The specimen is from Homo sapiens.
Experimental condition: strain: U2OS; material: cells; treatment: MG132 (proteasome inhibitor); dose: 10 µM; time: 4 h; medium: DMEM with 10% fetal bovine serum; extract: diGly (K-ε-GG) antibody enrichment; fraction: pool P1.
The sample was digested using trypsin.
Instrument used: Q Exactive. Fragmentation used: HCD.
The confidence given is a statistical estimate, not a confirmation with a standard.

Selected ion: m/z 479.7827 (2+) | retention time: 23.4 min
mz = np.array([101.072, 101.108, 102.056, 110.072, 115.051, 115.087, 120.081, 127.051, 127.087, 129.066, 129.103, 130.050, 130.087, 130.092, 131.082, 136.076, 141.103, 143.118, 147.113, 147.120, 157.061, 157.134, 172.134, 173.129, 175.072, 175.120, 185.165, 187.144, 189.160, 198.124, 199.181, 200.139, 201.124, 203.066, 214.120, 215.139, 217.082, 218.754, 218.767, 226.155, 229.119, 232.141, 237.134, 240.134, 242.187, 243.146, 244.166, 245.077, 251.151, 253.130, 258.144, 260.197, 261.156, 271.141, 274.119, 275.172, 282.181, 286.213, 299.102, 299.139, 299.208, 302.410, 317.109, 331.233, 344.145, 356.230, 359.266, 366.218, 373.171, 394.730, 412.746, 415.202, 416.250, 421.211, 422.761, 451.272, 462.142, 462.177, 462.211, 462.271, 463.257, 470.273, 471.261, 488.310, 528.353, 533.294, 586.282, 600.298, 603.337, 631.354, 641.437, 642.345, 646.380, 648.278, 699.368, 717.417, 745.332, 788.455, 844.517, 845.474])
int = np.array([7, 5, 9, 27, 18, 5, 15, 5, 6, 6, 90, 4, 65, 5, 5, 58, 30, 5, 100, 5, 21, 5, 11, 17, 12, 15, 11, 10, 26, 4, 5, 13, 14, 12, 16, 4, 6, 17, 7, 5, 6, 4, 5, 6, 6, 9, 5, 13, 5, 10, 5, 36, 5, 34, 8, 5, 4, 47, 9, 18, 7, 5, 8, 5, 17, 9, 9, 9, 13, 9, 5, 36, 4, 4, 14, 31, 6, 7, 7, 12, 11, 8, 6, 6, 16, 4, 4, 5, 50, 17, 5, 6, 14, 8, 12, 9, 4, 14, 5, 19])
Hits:
1) LK[+114.0429]DEVLK | very strong, 99%
Calculated monoisotopic mass: 957.5495 Da
Explained intensity: 32%
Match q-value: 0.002
Marked peaks: {"101.108": "immonium K", "102.056": "immonium E", "129.103": "y1-H2O", "130.087": "y1-NH3", "147.113": "y1", "242.187": "y2-H2O", "260.197": "y2", "344.145": "int(DEV)", "356.230": "b2", "359.266": "y3", "471.261": "b3", "488.310": "y4", "586.282": "int(K[+114.0429]DEV)", "600.298": "b4", "603.337": "y5", "699.368": "b5", "845.474": "y6"}